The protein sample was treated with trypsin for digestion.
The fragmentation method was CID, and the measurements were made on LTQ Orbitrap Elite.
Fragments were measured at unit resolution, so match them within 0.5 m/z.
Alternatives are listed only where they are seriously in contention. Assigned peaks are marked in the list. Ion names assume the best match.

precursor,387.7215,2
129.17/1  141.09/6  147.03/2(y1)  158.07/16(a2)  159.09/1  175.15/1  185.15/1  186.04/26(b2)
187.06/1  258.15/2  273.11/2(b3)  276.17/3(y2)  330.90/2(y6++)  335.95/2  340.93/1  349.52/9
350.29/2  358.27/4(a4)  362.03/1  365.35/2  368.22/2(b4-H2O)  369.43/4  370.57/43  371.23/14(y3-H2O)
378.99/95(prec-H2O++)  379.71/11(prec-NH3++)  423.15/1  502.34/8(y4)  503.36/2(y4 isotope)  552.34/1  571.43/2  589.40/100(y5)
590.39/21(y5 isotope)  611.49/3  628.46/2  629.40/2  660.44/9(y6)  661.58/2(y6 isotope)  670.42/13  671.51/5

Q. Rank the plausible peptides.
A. NASLLEK (98%)

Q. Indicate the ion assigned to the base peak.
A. At m/z 589.40: y5, corresponding to the last 5 residues (SLLEK), charge 1+.

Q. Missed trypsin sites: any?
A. None.